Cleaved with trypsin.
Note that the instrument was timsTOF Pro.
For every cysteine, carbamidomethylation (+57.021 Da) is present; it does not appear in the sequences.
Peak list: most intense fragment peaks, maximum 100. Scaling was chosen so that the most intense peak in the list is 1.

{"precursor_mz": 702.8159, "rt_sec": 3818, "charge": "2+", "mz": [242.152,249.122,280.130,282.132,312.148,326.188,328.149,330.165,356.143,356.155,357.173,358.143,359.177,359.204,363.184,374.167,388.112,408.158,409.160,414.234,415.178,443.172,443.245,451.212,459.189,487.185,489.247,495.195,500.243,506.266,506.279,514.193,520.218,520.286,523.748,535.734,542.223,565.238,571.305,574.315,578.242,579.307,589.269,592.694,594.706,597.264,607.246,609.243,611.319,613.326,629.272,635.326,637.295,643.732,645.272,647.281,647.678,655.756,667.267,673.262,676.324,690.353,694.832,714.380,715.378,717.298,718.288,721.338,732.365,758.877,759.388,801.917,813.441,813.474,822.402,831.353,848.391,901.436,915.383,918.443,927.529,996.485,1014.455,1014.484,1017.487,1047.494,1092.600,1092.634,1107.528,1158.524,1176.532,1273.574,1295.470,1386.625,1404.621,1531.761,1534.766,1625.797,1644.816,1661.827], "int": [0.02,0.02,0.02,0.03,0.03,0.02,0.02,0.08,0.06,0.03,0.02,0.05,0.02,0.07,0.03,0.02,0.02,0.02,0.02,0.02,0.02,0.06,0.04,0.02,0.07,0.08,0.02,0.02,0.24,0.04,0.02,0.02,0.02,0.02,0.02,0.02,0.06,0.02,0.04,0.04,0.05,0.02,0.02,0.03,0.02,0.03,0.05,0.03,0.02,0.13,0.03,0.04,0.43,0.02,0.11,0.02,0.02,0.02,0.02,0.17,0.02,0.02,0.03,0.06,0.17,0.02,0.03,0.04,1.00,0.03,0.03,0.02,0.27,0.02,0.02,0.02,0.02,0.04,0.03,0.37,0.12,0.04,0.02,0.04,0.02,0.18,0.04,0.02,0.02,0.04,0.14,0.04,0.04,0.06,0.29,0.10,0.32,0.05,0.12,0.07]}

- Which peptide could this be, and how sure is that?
  1. MPEEWPEFPSR (99%)

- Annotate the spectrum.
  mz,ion
356.143,internal PEE
358.143,b3
359.204,y3
374.167,internal PEF
451.212,y7-NH3^2
459.189,a4
487.185,b4
489.247,y4-NH3
506.266,y4
542.223,internal PEEW
637.295,y10^2
645.272,a5
673.262,b5
732.365,y6
918.443,y7
1047.494,y8
1158.524,y9-H2O
1176.532,y9
1273.574,y10
1404.621,prec
Probably mixed in: LTDLQPDTEYIVTLHSEK (3+, m/z 701.36): b3 330.165, y3 363.184, y4 500.243, b5 571.305, y5 613.326, y6 714.380, y7 813.441, y13 1531.761